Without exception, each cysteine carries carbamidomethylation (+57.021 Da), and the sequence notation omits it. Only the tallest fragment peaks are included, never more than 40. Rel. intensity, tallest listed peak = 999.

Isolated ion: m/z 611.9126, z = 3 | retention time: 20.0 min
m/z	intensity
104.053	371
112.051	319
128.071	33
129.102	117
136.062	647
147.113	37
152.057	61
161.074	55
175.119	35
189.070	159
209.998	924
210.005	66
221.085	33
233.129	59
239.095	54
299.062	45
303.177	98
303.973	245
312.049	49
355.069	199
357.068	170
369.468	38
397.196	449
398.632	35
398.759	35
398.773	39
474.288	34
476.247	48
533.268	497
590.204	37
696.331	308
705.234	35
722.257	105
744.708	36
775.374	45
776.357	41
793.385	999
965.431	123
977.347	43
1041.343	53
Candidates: {"MGGGGTM[Oxidation]NM[Oxidation]GDPYGSGGQK": "80%", "M[Oxidation]GGGGTMNM[Oxidation]GDPYGSGGQK": "10%"}
Protein: Splicing factor, proline- and glutamine-rich (Sfpq, Q8VIJ6); Neutral mass: 1832.716 Da
Peak annotations, taking the likeliest candidate: y1 +K at 147.113 | y5 at 476.247 | y6 +G at 533.268 | y7 +Y at 696.331 | y8 +P at 793.385 | y8 2+ at 397.196 | y10 +GD at 965.431 | b2 +MG at 189.070 | b8 at 722.257 | b11 +M[Oxidation]GD at 1041.343 | y1-H2O at 129.102 | y8-H2O at 775.374 | y8-NH3 at 776.357 | b7-H2O at 590.204 | b8-NH3 at 705.234 | b11-CH4SO at 977.347 | a2 at 161.074 | imm(M) at 104.053

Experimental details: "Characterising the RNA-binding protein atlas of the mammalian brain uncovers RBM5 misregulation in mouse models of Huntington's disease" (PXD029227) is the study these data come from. Species: Mus musculus. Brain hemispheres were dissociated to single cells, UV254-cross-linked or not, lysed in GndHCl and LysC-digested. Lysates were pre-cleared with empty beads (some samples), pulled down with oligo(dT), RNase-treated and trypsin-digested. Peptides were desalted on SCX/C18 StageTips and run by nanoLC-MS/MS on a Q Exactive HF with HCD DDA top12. Experimental condition: material: brain hemisphere dissociated cells; genotype: wild type (R6/2 littermate); treatment: UV cross-linked (254 nm); extract: oligo(dT) pull-down of RNA-bound peptides; method: Q Exactive HF, C18 nanoLC, DDA. Digestion protease: trypsin. How were the ions fragmented? By HCD.